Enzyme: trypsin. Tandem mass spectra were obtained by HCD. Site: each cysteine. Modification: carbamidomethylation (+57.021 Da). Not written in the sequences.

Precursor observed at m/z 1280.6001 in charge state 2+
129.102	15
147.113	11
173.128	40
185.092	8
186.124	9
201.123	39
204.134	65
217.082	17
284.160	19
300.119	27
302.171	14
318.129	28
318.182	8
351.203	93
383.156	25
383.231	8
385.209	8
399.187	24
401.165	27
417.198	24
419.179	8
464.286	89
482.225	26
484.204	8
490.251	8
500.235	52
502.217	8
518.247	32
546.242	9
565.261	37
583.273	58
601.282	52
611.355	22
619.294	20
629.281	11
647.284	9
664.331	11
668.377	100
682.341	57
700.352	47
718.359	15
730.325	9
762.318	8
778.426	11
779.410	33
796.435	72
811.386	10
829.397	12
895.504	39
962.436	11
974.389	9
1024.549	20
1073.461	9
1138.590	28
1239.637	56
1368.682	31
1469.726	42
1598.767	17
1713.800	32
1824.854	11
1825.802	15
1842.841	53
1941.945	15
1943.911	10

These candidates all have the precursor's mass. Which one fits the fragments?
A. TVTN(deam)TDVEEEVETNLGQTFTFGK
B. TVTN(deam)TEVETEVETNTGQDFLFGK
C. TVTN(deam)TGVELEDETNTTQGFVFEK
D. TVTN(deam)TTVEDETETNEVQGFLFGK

Option D: TVTN(deam)TTVEDETETNEVQGFLFGK.

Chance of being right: 0.99
What each peak is: 147.113: y1, 204.134: y2, 351.203: y3, 464.286: y4, 611.355: y5, 668.377: y6, 796.435: y7, 895.504: y8, 1024.549: y9, 1138.590: y10, 1239.637: y11, 1368.682: y12, 1469.726: y13, 1598.767: y14, 1713.800: y15, 1842.841: y16, 201.123: b2, 302.171: b3, 417.198: b4, 518.247: b5, 619.294: b6, 718.359: b7, 962.436: b9, 129.102: y1-H2O, 186.124: y2-H2O, 779.410: y7-NH3, 1825.802: y16-NH3, 284.160: b3-H2O, 399.187: b4-H2O, 500.235: b5-H2O, 601.282: b6-H2O, 700.352: b7-H2O, 829.397: b8-H2O, 1073.461: b10-H2O, 173.128: a2, 490.251: a5, 217.082: internal TN(deam), 300.119: internal TN(deam)T-H2O, 318.129: internal TN(deam)T, 318.182: internal GFL, 419.179: internal TN(deam)TT